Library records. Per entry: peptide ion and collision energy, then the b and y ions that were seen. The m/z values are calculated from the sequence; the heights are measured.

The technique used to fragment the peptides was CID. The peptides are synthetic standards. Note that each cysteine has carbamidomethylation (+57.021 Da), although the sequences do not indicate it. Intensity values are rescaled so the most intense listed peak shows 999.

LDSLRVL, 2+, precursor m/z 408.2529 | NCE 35
132.102	40	y1
229.118	529	b2
231.170	40	y2
294.197	30	y5^2
316.150	70	b3
342.706	50	b6^2
387.271	170	y3
429.234	20	b4
500.355	80	y4
585.336	50	b5
587.388	999	y5
684.404	120	b6
702.414	120	y6

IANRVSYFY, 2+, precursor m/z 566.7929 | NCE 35
182.081	190	y1
185.128	20	b2
299.171	20	b3
329.150	549	y2
402.722	30	b7^2
417.711	50	y6^2
455.272	100	b4
474.732	40	y7^2
476.256	480	b8^2
492.213	180	y3
510.251	20	y8^2
554.341	190	b5
579.245	40	y4
641.373	340	b6
678.313	70	y5
804.436	949	b7
834.414	90	y6
948.457	140	y7
951.505	999	b8
1019.495	30	y8

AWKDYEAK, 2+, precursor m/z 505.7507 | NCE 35
147.113	20	y1
218.150	410	y2
258.124	240	b2
347.193	20	y3
377.193	180	y6^2
386.219	40	b3
470.232	330	y7^2
501.246	50	b4
510.256	50	y4
625.283	539	y5
664.309	30	b5
753.378	999	y6
793.352	539	b6
864.389	100	b7

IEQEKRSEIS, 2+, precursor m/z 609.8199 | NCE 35
219.134	20	y2
243.134	130	b2
371.193	100	b3
435.209	20	y4
436.235	70	b7^2
488.757	220	y8^2
500.235	370	b4
553.278	330	y9^2
557.299	999	b9^2
591.310	190	y5
719.405	330	y6
784.431	90	b6
848.447	170	y7
871.463	300	b7
976.506	180	y8
1000.506	160	b8
1105.548	20	y9

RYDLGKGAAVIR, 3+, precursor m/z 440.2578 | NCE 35
175.119	40	y1
229.658	20	y4^2
288.203	60	y2
293.687	10	y6^2
320.172	40	b2
357.735	180	y7^2
367.203	20	b6^2
386.245	320	y8^2
387.271	190	y3
395.714	130	b7^2
431.233	190	b8^2
435.199	410	b3
458.309	290	y4
466.751	50	b9^2
500.301	10	y10^2
516.285	50	b10^2
529.346	250	y5
548.283	330	b4
572.827	40	b11^2
581.833	40	y11^2
586.367	999	y6
605.304	370	b5
714.462	20	y7
733.399	110	b6
771.484	30	y8

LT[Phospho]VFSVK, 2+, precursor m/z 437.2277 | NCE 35
147.113	50	y1
246.181	40	y2
290.179	10	y5^2
295.105	290	b2
333.213	240	y3
394.174	30	b3
480.282	579	y4
541.242	50	b4
579.350	999	y5
628.274	10	b5
760.364	280	y6

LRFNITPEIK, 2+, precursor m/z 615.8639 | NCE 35
260.197	330	y2
270.192	30	b2
350.716	10	y6^2
373.221	20	b6^2
389.239	30	y3
407.737	20	y7^2
421.748	10	b7^2
486.292	330	y4
531.304	70	b4
542.811	40	b9^2
559.322	60	y9^2
587.340	140	y5
644.388	120	b5
700.424	30	y6
745.436	450	b6
814.467	10	y7
842.488	10	b7
961.535	70	y8
971.531	999	b8
1084.615	290	b9

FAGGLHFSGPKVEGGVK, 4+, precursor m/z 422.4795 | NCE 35
219.113	60	b2
400.217	10	b12^3
414.559	20	y12^3
471.261	20	y14^3
479.272	20	y10^2
490.268	999	y15^3
513.947	440	y16^3
552.806	40	y11^2
621.336	20	y12^2

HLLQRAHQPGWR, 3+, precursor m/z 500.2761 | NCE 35
175.119	20	y1
251.150	240	b2
258.140	10	y4^2
324.701	20	b5^2
360.219	10	b6^2
364.234	20	b3
390.699	10	y6^2
418.220	10	y3
426.217	10	y7^2
428.749	90	b7^2
492.293	30	b4
492.778	140	b8^2
515.273	210	y4
568.297	120	y9^2
569.815	30	b10^2
624.839	999	y10^2
643.331	50	y5
648.394	20	b5
662.855	40	b11^2
681.381	919	y11^2
719.431	20	b6
780.390	20	y6
851.427	10	y7
856.490	20	b7

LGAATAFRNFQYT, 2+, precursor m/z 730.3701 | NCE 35
283.129	160	y2
313.187	20	b4
394.724	10	b8^2
411.187	40	y3
414.235	20	b5
485.272	40	b6
525.280	30	b10^2
558.256	30	y4
589.309	360	b11^2
609.799	20	y10^2
632.340	30	b7
645.317	10	y11^2
670.841	999	b12^2
672.299	50	y5
788.441	120	b8
828.400	130	y6
902.484	80	b9
975.468	240	y7
1046.505	130	y8
1049.553	240	b10
1147.553	110	y9
1177.611	539	b11
1218.590	20	y10

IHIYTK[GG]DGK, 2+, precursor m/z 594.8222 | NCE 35
204.134	110	y2
251.150	649	b2
319.161	90	y3
364.234	490	b3
435.745	20	b6^2
469.751	20	y7^2
521.769	30	b8^2
527.298	90	b4
538.280	629	y8^2
561.299	90	y4
628.345	50	b5
662.347	130	y5
825.410	569	y6
870.483	100	b6
938.494	999	y7
985.510	280	b7
1042.532	30	b8

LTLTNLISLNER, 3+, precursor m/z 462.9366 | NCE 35
175.119	10	y1
215.139	30	b2
266.148	30	y4^2
304.162	20	y2
309.664	250	y5^2
328.223	20	b3
366.206	110	y6^2
418.204	180	y3
422.748	60	y7^2
429.271	30	b4
531.289	90	y4
543.314	40	b5
586.835	20	y10^2
618.321	999	y5
637.359	20	y11^2
656.398	210	b6
731.405	30	y6
769.482	50	b7

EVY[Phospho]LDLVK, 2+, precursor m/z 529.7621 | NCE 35
229.118	80	b2
246.181	999	y2
294.192	10	y5^2
359.265	470	y3
415.707	130	y6^2
465.241	30	y7^2
472.148	70	b3
474.292	719	y4
585.232	30	b4
587.376	440	y5
700.259	50	b5
813.343	20	b6
830.406	919	y6
912.411	60	b7
929.474	20	y7

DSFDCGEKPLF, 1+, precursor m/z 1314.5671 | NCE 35
376.223	10	y3
465.162	50	b4
504.318	200	y4
625.192	130	b5
633.361	80	y5
682.214	100	b6
690.382	70	y6
811.256	999	b7
850.413	599	y7
939.351	190	b8
965.440	100	y8
1036.404	120	b9
1112.508	90	y9
1149.488	519	b10
1199.540	879	y10